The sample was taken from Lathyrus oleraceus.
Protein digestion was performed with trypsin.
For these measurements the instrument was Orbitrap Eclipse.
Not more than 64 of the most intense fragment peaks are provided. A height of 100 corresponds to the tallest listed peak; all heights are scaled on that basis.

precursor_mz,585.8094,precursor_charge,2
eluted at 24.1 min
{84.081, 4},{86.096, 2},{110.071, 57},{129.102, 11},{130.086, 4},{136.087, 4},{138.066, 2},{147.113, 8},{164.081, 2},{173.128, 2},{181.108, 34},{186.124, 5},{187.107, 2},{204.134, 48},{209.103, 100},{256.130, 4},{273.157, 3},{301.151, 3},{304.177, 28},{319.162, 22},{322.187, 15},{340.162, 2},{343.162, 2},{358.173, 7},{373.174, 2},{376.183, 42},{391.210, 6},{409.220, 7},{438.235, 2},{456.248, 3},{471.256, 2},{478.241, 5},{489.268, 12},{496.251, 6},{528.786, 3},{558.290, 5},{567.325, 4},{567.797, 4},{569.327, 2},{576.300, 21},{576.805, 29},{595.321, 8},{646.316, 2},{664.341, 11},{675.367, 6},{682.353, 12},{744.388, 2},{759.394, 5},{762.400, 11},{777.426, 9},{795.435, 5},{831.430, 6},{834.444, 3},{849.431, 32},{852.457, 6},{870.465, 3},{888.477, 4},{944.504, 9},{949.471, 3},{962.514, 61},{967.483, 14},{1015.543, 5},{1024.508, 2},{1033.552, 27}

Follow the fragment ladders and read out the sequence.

The precursor has m/z 585.8094 and charge 2+, which gives a neutral mass of 1169.604 Da.

Start at 19.018 (water plus a proton) and follow the y series from the C-terminus:
y1 147.113: +128.095 = K
y2 204.134: +57.021 = G
y3 319.162: +115.028 = perhaps D
y4 376.183: +57.021 = G
y5 489.268: +113.085 = L/I
y6 576.300: +87.032 = S
y7 675.367: +99.067 = V
y8 762.400: +87.033 = S
y9 849.431: +87.031 = S
y10 962.514: +113.083 = L/I
y11 1033.552: +71.038 = A
Intact peptide (MH+) less the final y ion: 137.06 = H

The b ions, taken from the N-terminus, build up from a proton (1.007):
b2 209.103: +208.096 = a gap that may be A + H (this step gives no order)
b3 322.187: +113.084 = L/I
b4 409.220: +87.033 = S
b5 496.251: +87.031 = S
b6 595.321: +99.070 = V
b7 682.353: +87.032 = S
b8 795.435: +113.082 = L/I
b9 852.457: +57.022 = G
b10 967.483: +115.026 = perhaps D
b11 1024.508: +57.025 = G
Difference between MH+ less water and the last b ion: 128.09 = K

Sequence with mass gaps: HALSSVSLG<115.026>GK. L stands for leucine or isoleucine, which have the same mass.

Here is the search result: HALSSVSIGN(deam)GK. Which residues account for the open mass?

N(deam) weighs 115.027, for the gap of 115.026.
The whole peptide comes to 1169.604 Da, against 1169.604 measured.

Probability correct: 0.99
Peak annotations: immonium K-NH3 (84.081), immonium L/I (86.096), immonium H (110.071), y1-H2O (129.102), y1-NH3 (130.086), y1 (147.113), a2 (181.108), y2-H2O (186.124), y2-NH3 (187.107), y2 (204.134), b2 (209.103), y3-H2O (301.151), b3-H2O (304.177), y3 (319.162), b3 (322.187), int. IGN(deam)G (343.162), y4-H2O (358.173), int. SIGN(deam) (373.174), y4 (376.183), b4-H2O (391.210), b4 (409.220), b5-H2O (478.241), y5 (489.268), b5 (496.251), y6-H2O (558.290), a6 (567.325), y6 (576.300), p-H2O(2+) (576.805), b6 (595.321), b7-H2O (664.341), y7 (675.367), b7 (682.353), y8-H2O (744.388), y8 (762.400), b8-H2O (777.426), b8 (795.435), b9-H2O (834.444), y9 (849.431), b9 (852.457), y10-H2O (944.504), b10-H2O (949.471), y10 (962.514), b10 (967.483), y11-H2O (1015.543), b11 (1024.508), y11 (1033.552)